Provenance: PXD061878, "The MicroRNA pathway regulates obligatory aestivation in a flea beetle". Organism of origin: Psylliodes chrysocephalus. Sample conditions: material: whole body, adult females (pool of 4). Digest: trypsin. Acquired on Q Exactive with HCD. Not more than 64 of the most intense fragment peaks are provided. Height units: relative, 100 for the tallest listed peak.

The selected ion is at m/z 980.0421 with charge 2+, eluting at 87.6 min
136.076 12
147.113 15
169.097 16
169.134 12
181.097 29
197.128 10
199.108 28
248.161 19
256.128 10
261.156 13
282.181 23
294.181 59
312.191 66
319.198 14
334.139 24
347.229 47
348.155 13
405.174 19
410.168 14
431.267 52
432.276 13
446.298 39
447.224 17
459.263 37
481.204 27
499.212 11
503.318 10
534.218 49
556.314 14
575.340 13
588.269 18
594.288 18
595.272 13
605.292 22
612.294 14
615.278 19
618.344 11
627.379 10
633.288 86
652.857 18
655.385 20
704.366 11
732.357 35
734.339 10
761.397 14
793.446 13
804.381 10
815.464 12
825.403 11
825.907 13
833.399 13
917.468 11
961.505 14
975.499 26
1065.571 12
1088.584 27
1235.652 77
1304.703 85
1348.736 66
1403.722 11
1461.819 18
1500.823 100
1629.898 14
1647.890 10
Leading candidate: PTLFPVPSFVLNC(+57.02)LLNK - 0.99
Precursor error: -0.2 ppm
Matched intensity: 36%
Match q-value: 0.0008
Protein: Epimerase family protein SDR39U1 (PSYICH_LOCUS15132, A0A9P0DBH0)
Observed mass: 1958.070 Da
Order not shown by the fragments: P1-T2, P7-L11, N12-L15
Peak assignments: 147.113 y(1), 181.097 b(2)-H2O, 199.108 b(2), 261.156 y(2), 294.181 b(3)-H2O, 312.191 b(3), 431.267 a(4), 459.263 b(4), 556.314 b(5), 652.857 y(11)++, 655.385 b(6), 761.397 y(6), 1304.703 y(11), 1500.823 y(13), 1629.898 y(14)-H2O, 1647.890 y(14)